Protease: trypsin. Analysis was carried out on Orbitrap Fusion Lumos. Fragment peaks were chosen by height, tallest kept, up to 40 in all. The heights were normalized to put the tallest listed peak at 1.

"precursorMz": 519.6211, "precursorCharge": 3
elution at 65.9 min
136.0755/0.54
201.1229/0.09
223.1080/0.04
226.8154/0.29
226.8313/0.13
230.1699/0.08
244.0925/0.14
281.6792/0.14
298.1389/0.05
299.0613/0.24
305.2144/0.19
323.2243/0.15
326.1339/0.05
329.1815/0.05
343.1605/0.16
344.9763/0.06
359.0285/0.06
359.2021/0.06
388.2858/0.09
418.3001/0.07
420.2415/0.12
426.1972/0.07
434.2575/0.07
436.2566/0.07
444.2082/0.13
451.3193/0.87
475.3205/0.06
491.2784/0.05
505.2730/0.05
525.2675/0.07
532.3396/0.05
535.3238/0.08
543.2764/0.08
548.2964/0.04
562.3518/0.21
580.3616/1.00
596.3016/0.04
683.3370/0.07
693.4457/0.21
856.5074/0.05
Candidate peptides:
1. TVQDVASYLEK(tmtpro) (very high)
PTMs: a TMTpro tag on K11; Theoretical neutral mass: 1555.8418 Da; Intensity explained: 70%; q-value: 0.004; Neutral mass: 1555.841 Da; Stretches of unproven order: T1-V2, A6-S7
Identified fragments:
580.3616,y_2
451.3193,y_1
136.0755,imm. Y
562.3518,y_2-H2O
693.4457,y_3
305.2144,tag ion
343.1605,internal VQD
281.6792,y_2-H2O^2
244.0925,internal QD
444.2082,b_4
420.2415,y_4-NH3^2
201.1229,b_2
543.2764,b_5
426.1972,b_4-H2O
683.3370,b_7-H2O
525.2675,b_5-H2O
329.1815,b_3
856.5074,y_4
596.3016,b_6-H2O